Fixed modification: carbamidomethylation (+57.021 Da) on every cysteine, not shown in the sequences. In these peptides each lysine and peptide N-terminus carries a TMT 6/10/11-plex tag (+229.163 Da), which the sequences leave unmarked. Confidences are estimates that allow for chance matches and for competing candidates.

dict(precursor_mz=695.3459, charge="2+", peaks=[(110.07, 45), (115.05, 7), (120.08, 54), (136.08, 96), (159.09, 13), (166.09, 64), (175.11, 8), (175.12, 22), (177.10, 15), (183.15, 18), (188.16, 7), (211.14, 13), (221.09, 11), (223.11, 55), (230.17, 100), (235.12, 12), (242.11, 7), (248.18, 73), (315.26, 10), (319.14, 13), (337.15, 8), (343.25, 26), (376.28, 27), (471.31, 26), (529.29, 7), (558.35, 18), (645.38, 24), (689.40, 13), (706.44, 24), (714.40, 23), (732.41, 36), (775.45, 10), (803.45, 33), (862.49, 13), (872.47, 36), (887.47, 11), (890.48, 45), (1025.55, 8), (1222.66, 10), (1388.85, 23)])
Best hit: LQSSSASYGGGF [0.99]
Elemental formula: C58[13C]4H93N14[15N]O21
Monoisotopic mass: 1388.6775 Da
Matched intensity: 66%
Backbone bonds with an ion: 10 of 11
Neutral mass: 1388.677 Da
Marked peaks: int. GG 115.05, imm F 120.08, imm Y 136.08, y1 166.09, int. YG 221.09, y2 223.11, cleaved tag 230.17, a1 315.26, y4-18 319.14, y4 337.15, b1 343.25, b2 471.31, b3 558.35, b4 645.38, b5-18 714.40, b5 732.41, a6 775.45, b6 803.45, a7 862.49, b7-18 872.47, b7 890.48

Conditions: Taxonomy: Homo sapiens. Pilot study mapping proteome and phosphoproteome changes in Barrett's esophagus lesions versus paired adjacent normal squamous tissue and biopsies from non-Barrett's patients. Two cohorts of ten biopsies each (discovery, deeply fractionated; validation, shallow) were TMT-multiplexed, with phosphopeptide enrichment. Biopsies lysed in 8 M urea, homogenized, reduced/alkylated, trypsin digested, TMT-11plex labelled and pooled; offline reverse-phase fractionation (discovery cohort); TiO2 phosphopeptide enrichment; Easy nLC 1200 nanoflow LC on Q Exactive HF-X, HCD; MaxQuant search. Conditions of this sample: material: esophageal biopsy; multiplexed: Barrett's esophagus, paired adjacent normal and non-Barrett's control biopsies. Proteolysis was carried out with trypsin. Spectrometer: Q Exactive HF-X. Note that fragments of known charge are reported as if singly charged.